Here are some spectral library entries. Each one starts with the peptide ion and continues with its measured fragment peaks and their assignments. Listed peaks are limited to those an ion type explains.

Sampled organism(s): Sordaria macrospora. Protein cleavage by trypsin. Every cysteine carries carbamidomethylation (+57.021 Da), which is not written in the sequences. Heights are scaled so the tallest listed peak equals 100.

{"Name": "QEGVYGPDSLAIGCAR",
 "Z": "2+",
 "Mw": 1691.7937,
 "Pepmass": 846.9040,
 "mz": [136.075, 175.118, 213.086, 230.114, 240.097, 241.081, 258.108, 297.119, 298.104, 315.129, 386.202, 396.187, 397.170, 414.198, 433.174, 463.208, 530.266, 559.252, 560.235, 576.292, 577.263, 617.257, 647.328, 760.415, 828.353, 837.897, 962.469, 1059.522, 1099.512, 1116.545, 1279.604, 1378.674, 1435.703],
 "intensity": [9, 4, 4, 5, 4, 4, 10, 5, 3, 13, 5, 13, 13, 9, 2, 22, 5, 6, 4, 12, 2, 3, 18, 7, 3, 33, 4, 39, 3, 100, 75, 5, 19],
 "ion": ["Y immonium", "y1", "internal PD", "a2", "b2-H2O", "b2-NH3", "b2", "b3-H2O", "b3-NH3", "b3", "a4", "b4-H2O", "b4-NH3", "b4", "internal YGPD", "y4", "y10++", "b5-H2O", "b5-NH3", "y5", "b5", "b6-NH3", "y6", "y7", "b8-H2O", "parent-H2O++", "y9", "y10", "b11-H2O", "y11", "y12", "y13", "y14"]}
Confidence: confident

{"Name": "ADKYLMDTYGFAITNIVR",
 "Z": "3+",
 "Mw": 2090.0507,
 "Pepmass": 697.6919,
 "mz": [175.119, 177.102, 191.118, 205.097, 215.140, 216.098, 219.113, 221.092, 244.127, 257.160, 274.187, 276.134, 315.167, 329.181, 387.270, 428.251, 460.218, 478.228, 501.313, 563.319, 591.313, 602.361, 715.447, 722.348, 786.482, 837.375, 920.408, 933.562, 938.431, 990.573, 1140.515, 1141.495, 1153.640, 1158.507],
 "intensity": [15, 5, 3, 6, 2, 4, 3, 2, 2, 3, 6, 4, 3, 5, 5, 2, 2, 5, 26, 2, 9, 100, 76, 7, 72, 8, 12, 22, 9, 56, 2, 2, 4, 15],
 "ion": ["y1", "internal GF-CO", "internal FA-CO", "internal GF", "internal IT", "internal TN", "internal FA", "internal YG", "internal DK", "y2-NH3", "y2", "internal GFA", "b3", "internal ITN", "y3", "internal TNIV", "b4-H2O", "b4", "y4", "a5", "b5", "y5", "y6", "b6", "y7", "b7", "b8-H2O", "y8", "b8", "y9", "b10-H2O", "b10-NH3", "y10", "b10"]}
Confidence: confident

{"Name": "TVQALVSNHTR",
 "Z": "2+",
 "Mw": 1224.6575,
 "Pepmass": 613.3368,
 "mz": [86.096, 101.071, 110.072, 172.108, 173.128, 175.120, 200.103, 201.123, 329.183, 400.219, 713.371, 826.457, 897.495, 1007.530, 1025.552],
 "intensity": [25, 45, 47, 10, 100, 20, 14, 39, 19, 28, 83, 78, 96, 72, 76],
 "ion": ["L/I immonium", "Q immonium", "H immonium", "internal QA-CO", "a2", "y1", "internal QA", "b2", "b3", "b4", "y6", "y7", "y8", "y9-H2O", "y9"]}
Confidence: confident